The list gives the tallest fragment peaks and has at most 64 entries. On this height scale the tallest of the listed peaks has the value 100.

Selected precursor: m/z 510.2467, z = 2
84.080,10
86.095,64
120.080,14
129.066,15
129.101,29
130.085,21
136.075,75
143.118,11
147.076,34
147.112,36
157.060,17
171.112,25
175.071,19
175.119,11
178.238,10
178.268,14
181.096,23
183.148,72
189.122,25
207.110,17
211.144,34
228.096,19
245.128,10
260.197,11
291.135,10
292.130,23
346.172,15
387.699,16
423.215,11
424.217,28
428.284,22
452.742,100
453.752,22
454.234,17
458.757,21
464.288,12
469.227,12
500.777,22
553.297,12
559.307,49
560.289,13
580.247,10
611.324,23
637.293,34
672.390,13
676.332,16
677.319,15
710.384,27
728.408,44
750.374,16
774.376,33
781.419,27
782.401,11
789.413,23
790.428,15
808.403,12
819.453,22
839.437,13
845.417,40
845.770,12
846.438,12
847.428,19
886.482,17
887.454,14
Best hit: SSAYM[Oxidation]GFLK
Reliability: 0.99
Runners-up: none close
Modified residues: oxidation on M5
Chemical formula: C46H70N10O14S
Cleavages seen: 6 of 8
Neutral mass: 1018.479 Da
Residues the ladder does not order: G6-F7
Annotation: 84.080 (imm. K-17), 86.095 (imm. L/I), 120.080 (imm. F), 129.101 (y(1)-18), 130.085 (y(1)-17), 136.075 (imm. Y), 147.076 (a(2)), 147.112 (y(1)), 157.060 (b(2)-18), 175.071 (b(2)), 228.096 (b(3)-18), 260.197 (y(2)), 387.699 (y(6)^2), 423.215 (y(7)^2), 464.288 (y(4)), 611.324 (y(5)), 710.384 (y(6)-64), 774.376 (y(6)), 781.419 (y(7)-64), 845.417 (y(7))

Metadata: Conditions of this sample: organism: Saccharomyces cerevisiae. Proteolysis was carried out with trypsin. Fragmented by HCD.